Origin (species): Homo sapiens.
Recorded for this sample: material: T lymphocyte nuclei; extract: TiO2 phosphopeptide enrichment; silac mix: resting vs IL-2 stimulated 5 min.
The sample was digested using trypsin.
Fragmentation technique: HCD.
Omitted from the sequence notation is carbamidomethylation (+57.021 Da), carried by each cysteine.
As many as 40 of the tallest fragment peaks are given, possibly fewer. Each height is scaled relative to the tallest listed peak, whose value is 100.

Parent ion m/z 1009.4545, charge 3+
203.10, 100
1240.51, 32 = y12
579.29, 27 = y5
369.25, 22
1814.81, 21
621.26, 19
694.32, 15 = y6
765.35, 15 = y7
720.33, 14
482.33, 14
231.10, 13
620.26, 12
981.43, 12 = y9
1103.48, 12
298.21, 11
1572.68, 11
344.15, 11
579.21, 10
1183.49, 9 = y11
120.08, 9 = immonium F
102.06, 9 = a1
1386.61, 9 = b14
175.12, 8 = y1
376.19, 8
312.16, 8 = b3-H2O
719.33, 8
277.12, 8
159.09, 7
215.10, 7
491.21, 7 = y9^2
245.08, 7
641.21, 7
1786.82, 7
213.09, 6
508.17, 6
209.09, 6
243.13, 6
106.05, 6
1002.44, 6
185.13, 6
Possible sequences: {"ESLAQGPDAATTDELSSLGSDSEAN[Deamidated]GFAER": "fairly confident"}
Mods: deamidation on N25
Formula: C123H192N34O55
Mass error: +4.8 ppm
Backbone bonds with an ion: 8 of 29
Protein: TBC1 domain family member 10A (TBC1D10A, Q9BXI6)
Position in protein: 24-53
Residues the ladder does not order: E1-E14, L15-L18, S20-D21, S22-E23, G26-E29